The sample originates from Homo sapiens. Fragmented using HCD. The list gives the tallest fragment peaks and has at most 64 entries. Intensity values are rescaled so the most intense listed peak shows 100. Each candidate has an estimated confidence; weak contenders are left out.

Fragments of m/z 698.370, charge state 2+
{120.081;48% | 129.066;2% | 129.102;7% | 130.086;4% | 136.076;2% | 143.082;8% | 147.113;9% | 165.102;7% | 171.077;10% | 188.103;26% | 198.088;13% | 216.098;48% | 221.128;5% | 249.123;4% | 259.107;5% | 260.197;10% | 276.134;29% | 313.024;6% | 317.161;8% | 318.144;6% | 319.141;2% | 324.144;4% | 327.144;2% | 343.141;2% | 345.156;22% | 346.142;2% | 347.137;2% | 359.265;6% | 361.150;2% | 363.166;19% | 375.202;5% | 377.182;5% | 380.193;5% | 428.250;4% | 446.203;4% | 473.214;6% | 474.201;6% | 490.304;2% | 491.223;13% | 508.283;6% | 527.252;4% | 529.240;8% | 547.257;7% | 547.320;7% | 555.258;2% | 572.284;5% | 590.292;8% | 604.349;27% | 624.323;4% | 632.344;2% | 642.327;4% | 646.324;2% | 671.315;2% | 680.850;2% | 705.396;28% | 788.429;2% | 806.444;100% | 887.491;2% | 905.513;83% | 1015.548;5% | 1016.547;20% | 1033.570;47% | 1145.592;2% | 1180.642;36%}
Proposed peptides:
1. NTFQVTTGGMVLK, very strong
Monoisotopic mass: 1394.7228 Da | Bonds covered: 10 of 12 | Species: Homo sapiens | Neutral mass: 1394.725 Da | Stretches of unproven order: N1-T2
What each peak is:
y8: 806.444
y9: 905.513
immonium F: 120.081
b2: 216.098
y10: 1033.570
y11: 1180.642
int. FQ: 276.134
y7: 705.396
y6: 604.349
a2: 188.103
b3-H2O: 345.156
y10-NH3: 1016.547
b3: 363.166
b2-H2O: 198.088
b4: 491.223
y2: 260.197
y1: 147.113
b5: 590.292
y1-H2O: 129.102
b4-H2O: 473.214
y3: 359.265
b4-NH3: 474.201
y10-H2O++: 508.283
int. TF-CO: 221.128
int. TFQ: 377.182
int. FQV: 375.202
b5-H2O: 572.284
y1-NH3: 130.086
int. TF: 249.123
y8-H2O: 788.429
y4: 490.304
int. TGGM: 347.137
y12-H2O++: 632.344
b3-NH3: 346.142